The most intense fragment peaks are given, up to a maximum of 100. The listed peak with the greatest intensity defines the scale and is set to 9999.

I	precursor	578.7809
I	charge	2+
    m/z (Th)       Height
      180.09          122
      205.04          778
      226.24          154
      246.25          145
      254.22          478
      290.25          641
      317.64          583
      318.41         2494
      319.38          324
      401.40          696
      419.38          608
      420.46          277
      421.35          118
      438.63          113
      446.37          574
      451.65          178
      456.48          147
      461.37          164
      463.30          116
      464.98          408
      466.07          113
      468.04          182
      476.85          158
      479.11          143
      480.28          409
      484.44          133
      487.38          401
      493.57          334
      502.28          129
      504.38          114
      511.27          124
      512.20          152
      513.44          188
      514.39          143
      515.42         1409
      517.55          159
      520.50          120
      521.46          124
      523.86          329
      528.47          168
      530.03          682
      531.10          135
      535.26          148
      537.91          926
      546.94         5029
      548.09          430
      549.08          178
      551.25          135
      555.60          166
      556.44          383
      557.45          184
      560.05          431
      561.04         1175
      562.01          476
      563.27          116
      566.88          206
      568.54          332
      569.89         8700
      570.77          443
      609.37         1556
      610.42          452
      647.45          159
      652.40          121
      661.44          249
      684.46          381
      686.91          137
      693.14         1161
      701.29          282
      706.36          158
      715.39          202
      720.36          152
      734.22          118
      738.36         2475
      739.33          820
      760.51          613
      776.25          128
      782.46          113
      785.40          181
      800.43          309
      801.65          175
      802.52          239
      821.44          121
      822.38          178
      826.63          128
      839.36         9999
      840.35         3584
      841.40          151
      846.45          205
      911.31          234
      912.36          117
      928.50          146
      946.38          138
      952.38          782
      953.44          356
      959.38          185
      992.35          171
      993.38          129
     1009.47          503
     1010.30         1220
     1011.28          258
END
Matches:
#1 M(+15.99)GLTEYEAVK: confident
PTMs: oxidation on M1
Molecular formula: C50H81N11O18S
Monoisotopic mass: 1155.5482 Da
Error: -0.8 ppm
Bond coverage: 8 of 9
Measured neutral mass: 1155.547 Da
Explained peaks: b_2 at 205.04; a_3 at 290.25; b_3 at 318.41; b_4 at 419.38; y_4 at 446.37; precursor-H2O++ at 569.89; y_5 at 609.37; y_5 isotope at 610.42; b_6-H2O at 693.14; y_6 at 738.36; y_6 isotope at 739.33; y_7 at 839.36; b_8 at 911.31; b_8 isotope at 912.36; y_8 at 952.38; y_8 isotope at 953.44; y_9 at 1009.47; b_9 at 1010.30; b_9 isotope at 1011.28

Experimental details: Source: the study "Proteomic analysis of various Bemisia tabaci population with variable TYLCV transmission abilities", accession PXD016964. Taxon: Bemisia tabaci. Sample conditions: material: whole adult insects; medium: cotton seedlings. Digestion enzyme: trypsin. Source instrument: LTQ Orbitrap Velos. Expect fragment mass errors of up to 0.5 m/z.